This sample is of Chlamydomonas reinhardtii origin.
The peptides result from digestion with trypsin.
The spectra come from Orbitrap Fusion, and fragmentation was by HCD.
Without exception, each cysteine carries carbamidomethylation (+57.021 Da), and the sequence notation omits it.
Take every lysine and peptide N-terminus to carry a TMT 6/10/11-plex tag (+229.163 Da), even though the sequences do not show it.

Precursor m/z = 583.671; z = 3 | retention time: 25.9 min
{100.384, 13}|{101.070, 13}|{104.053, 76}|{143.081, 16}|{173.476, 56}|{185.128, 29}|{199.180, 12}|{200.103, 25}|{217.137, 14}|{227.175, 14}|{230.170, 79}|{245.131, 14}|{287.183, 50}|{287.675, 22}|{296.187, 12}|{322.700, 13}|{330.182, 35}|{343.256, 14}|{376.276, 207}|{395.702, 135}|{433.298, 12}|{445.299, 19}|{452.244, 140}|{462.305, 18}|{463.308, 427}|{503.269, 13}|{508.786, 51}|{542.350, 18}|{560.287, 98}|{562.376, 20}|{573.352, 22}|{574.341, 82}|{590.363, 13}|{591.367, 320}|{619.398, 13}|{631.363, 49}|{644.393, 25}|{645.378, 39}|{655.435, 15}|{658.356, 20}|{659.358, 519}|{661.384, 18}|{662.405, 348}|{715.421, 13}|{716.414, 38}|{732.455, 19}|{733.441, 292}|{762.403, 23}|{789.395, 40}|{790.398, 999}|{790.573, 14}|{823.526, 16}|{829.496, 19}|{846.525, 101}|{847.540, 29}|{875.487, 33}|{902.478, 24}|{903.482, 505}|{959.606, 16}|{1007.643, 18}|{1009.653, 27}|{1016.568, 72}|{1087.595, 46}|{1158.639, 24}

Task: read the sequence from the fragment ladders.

The 3+ precursor ion, m/z 583.671, has neutral mass 1747.991 Da.

From a start of water plus a proton (19.018), the y ions read from the C-terminal end:
y1 376.276: +357.258 = K(+229.16)
y2 463.308: +87.032 = S
y3 591.367: +128.059 = Q
y4 662.405: +71.038 = A
y5 733.441: +71.036 = A
y6 846.525: +113.084 = L/I
y7 959.606: +113.081 = L/I
Subtract the last y ion from the whole peptide (MH+): 789.39 = an unassigned stretch

b ions read from the N-terminal end; the starting point is a proton (1.007):
b? 503.269: +502.262 = possibly C(+57.02) + L/I, or S + W, after taking off the terminal +229.16 (order not shown)
b? 560.287: +57.018 = G
b? 659.358: +99.071 = V
b? 790.398: +131.040 = M
b? 903.482: +113.084 = L/I
b? 1016.568: +113.086 = L/I
b? 1087.595: +71.027 = A
b? 1158.639: +71.044 = A
What is left from the last b ion to MH+ less water: 572.35 = an unassigned stretch

From these steps alone: [502.262 Da]GVMLLAAQSK. Any L could be I.

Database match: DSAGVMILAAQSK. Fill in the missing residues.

502.262 = (tmt)-DSA (calculated 502.259)
Whole peptide: calculated 1747.991 Da, measured 1747.991.

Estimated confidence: 99%
Assigned peaks:
- immonium Q, 101.070
- immonium M, 104.053
- internal AA, 143.081
- internal LA, 185.128
- internal IL-CO, 199.180
- internal AQ, 200.103
- internal MI-CO, 217.137
- internal IL, 227.175
- intact tag, 230.170
- internal MI, 245.131
- y3-H2O++, 287.183
- y3-NH3++, 287.675
- y3++, 296.187
- y4-H2O++, 322.700
- y1, 376.276
- y2-H2O, 445.299
- y2, 463.308
- b3, 503.269
- b4, 560.287
- y3-H2O, 573.352
- y3-NH3, 574.341
- y3, 591.367
- a5, 631.363
- y4-H2O, 644.393
- y4-NH3, 645.378
- b5, 659.358
- y4, 662.405
- y5-NH3, 716.414
- y5, 733.441
- a6, 762.403
- b6, 790.398
- y6-NH3, 829.496
- y6, 846.525
- a7, 875.487
- b7, 903.482
- y7, 959.606
- b8, 1016.568
- b9, 1087.595
- b10, 1158.639